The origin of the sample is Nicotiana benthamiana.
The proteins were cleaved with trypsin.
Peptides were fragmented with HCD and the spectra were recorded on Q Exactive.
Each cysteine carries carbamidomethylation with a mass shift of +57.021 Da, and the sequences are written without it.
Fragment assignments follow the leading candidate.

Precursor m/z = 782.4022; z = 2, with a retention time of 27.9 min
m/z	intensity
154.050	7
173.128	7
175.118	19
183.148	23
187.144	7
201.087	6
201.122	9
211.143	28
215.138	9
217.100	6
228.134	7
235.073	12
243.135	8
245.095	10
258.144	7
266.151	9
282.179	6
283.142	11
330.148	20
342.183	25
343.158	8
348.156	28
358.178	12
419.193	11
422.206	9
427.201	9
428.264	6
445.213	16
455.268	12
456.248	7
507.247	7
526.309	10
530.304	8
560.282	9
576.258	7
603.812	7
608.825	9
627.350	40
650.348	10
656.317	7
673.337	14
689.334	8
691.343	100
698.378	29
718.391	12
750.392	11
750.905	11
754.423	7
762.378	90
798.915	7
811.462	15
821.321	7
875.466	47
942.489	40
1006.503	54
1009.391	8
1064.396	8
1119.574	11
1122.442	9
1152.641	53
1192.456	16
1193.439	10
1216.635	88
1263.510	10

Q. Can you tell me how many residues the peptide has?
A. It contains 14 residues.

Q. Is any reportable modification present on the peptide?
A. Yes - oxidation on M3 and oxidation on M12.

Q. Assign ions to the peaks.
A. 422.21 is y3 | 691.34 is y6 | 762.38 is y7 | 875.47 is y8 | 1006.50 is y9 | 1119.57 is y10 | 1216.64 is y11 | 608.83 is y11^2 | 201.12 is b2 | 348.16 is b3 | 445.21 is b4 | 689.33 is b6 | 258.14 is y2-NH3 | 673.34 is y6-H2O | 698.38 is y7-CH4SO | 811.46 is y8-CH4SO | 1152.64 is y11-CH4SO | 330.15 is b3-H2O | 427.20 is b4-H2O | 173.13 is a2 | 183.15 is int. PI-CO | 211.14 is int. PI | 217.10 is int. M[Oxidation]P-CO | 235.07 is int. SM[Oxidation] | 245.10 is int. M[Oxidation]P | 282.18 is int. IAP | 342.18 is int. PIM | 358.18 is int. M[Oxidation]PI | 455.27 is int. PIMI

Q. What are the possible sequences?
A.
  ISM[Oxidation]PIMIAPTAM[Oxidation]QK (confidence 0.99)

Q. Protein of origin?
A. (S)-2-hydroxy-acid oxidase (LOC104232443, A0A1U7WZD9, Nicotiana sylvestris), residues 70 to 83 (other genes whose proteins hold it: 5).

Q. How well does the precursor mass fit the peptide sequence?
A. Since the calculated m/z is 782.4008, the error works out to +1.8 ppm.

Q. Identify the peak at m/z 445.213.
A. Peak at m/z 445.213, assigned b4: the first 4 residues (ISMP), charge 1+.

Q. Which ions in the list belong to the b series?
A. b2, b3, b4 and b6.